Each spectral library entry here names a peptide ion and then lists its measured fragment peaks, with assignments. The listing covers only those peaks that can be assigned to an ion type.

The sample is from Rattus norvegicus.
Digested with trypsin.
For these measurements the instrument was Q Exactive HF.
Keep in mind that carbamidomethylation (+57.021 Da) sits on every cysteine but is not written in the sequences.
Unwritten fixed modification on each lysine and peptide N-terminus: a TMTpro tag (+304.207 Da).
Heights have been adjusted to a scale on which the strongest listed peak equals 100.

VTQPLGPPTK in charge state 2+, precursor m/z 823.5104
305.21[16] "tag ion"
376.29[16] "a1"
404.28[43] "b1"
451.32[18] "y1"
487.32[3] "b2-18"
505.33[24] "b2"
552.37[3] "y2"
605.39[15] "a3"
615.38[14] "b3-18"
633.39[70] "b3"
649.42[22] "y3"
730.44[8] "b4"
746.47[97] "y4"
785.48[3] "y5-18"
803.49[76] "y5"
814.50[4] "precursor-18^2+"
815.00[5] "precursor-17^2+"
815.53[11] "a5"
843.53[32] "b5"
900.55[36] "b6"
916.58[9] "y6"
995.62[4] "y7-18"
1013.63[92] "y7"
1123.68[6] "y8-18"
1124.66[8] "y8-17"
1141.69[3] "y8"
1242.74[14] "y9"
1646.02[100] "precursor"
Conf.: 99%

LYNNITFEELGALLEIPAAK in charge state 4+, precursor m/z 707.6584
120.08[9] "F immonium"
136.08[4] "Y immonium"
141.10[7] "int PA-28"
169.10[6] "int PA"
197.13[2] "int IT-18"
215.14[2] "int IT"
221.13[2] "int TF-28"
227.18[2] "int LL"
242.15[4] "int LGA"
243.13[4] "int EL"
249.12[4] "int TF"
259.09[4] "int EE"
277.12[5] "int FE"
305.21[2] "tag ion"
355.23[2] "int LGAL"
356.22[2] "int LLE"
371.19[3] "int ELGA"
378.17[4] "int TFE"
390.30[1] "a1"
406.16[4] "int FEE"
418.30[14] "b1"
451.32[14] "y1"
507.21[3] "int TFEE"
522.36[22] "y2"
581.36[11] "b2"
593.39[16] "y3"
690.45[100] "y4"
695.40[19] "b3"
781.45[4] "a4"
803.53[7] "y5"
809.45[51] "b4"
894.54[3] "a5"
922.53[29] "b5"
932.57[4] "y6"
1005.56[22] "b6-18"
1023.58[30] "b6"
1045.66[3] "y7"
1152.64[13] "b7-18"
1170.65[6] "b7"
1282.67[3] "b8-17"
1299.69[10] "b8"
1411.71[5] "b9-17"
1428.73[11] "b9"
1541.82[3] "b10"
1581.82[5] "b11-17"
1598.84[5] "b11"
Conf.: 99%

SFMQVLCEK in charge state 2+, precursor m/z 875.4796
120.08[11] "F immonium"
305.21[25] "tag ion"
364.25[4] "a1"
392.25[26] "b1"
451.32[35] "y1"
511.32[9] "a2"
539.32[21] "b2"
580.36[21] "y2"
642.36[8] "a3"
670.36[29] "b3"
740.39[42] "y3"
770.42[12] "a4"
798.41[73] "b4"
853.48[44] "y4"
869.49[12] "a5"
897.48[54] "b5"
952.55[26] "y5"
1010.57[35] "b6"
1063.58[5] "y6-17"
1080.61[10] "y6"
1142.60[6] "a7"
1170.60[12] "b7"
1211.65[10] "y7"
1299.64[11] "b8"
1358.72[8] "y8"
1749.95[100] "precursor"
Conf.: 99%